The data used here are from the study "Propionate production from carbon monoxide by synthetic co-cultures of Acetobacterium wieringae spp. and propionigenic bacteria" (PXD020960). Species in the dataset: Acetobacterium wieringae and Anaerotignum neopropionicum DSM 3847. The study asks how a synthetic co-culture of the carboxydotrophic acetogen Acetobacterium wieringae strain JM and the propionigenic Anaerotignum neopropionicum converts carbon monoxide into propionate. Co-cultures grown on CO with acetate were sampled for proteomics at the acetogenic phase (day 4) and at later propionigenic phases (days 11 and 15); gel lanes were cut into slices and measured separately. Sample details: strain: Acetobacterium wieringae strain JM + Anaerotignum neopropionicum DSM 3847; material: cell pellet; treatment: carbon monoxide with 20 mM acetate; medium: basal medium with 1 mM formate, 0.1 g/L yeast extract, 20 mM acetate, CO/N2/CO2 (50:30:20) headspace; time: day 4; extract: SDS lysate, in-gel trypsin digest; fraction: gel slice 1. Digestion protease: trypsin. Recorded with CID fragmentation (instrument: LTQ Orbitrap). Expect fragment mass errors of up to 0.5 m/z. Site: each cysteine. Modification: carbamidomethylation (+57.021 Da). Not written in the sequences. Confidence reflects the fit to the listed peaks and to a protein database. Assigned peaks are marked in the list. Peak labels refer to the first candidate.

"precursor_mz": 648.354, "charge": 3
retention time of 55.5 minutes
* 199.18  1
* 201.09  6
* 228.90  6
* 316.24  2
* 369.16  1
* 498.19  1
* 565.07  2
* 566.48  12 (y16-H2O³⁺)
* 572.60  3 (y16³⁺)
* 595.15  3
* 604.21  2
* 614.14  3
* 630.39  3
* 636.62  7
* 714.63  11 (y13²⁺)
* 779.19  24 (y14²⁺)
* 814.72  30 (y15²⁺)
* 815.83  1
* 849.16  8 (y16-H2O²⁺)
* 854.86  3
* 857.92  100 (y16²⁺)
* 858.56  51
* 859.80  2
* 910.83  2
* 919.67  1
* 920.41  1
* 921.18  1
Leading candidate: DLSAEEAVQAIIDKLEAK
Confidence: 0.90
Not ruled out: none
Formula: C84H143N21O31; Calculated mass: 1942.0259 Da; Share of listed intensity explained: 66%; Source protein: Electron transfer flavoprotein small subunit (acrB_2, A0A136WBL4); Position in protein: 243-260; Measured neutral mass: 1942.040 Da